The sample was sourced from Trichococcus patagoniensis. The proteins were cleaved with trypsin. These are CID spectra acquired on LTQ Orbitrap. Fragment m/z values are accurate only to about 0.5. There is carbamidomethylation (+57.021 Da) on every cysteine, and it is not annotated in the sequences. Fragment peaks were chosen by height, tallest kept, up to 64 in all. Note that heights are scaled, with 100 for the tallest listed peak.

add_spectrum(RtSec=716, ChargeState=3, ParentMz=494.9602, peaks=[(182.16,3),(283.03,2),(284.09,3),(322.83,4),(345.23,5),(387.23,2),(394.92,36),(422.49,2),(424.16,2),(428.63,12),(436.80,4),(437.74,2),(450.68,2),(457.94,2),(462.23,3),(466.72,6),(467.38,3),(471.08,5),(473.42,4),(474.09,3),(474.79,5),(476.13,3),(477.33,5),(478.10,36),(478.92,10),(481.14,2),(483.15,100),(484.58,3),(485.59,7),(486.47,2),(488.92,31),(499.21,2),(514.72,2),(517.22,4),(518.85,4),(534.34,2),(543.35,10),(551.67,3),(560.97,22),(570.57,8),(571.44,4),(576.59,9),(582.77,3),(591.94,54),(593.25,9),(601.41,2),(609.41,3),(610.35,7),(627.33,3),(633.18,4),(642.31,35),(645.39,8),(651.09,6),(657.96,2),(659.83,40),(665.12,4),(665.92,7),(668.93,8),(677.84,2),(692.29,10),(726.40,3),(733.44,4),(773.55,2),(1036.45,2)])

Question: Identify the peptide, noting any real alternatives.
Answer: QATPGGVVKKGDVVK - secure

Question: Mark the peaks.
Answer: b2-H2O (182.16), b3-NH3 (284.09), y3 (345.23), y7++ (387.23), y12+++ (394.92), y13+++ or y8-NH3++ (428.63), y8++ (436.80), p-H2O+++ (488.92), y5 (517.22), y11++ (543.35), b12-H2O++ (560.97), y12++ (591.94), b7-H2O (593.25), y6-H2O (627.33), y13++ (642.31), y6 (645.39), b14-H2O++ (659.83), b14++ or y14-H2O++ (668.93), b8-H2O (692.29), y7 (773.55)

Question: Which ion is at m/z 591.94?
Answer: m/z 591.94, ion y12++, the last 12 residues (PGGVVKKGDVVK), charge 2+.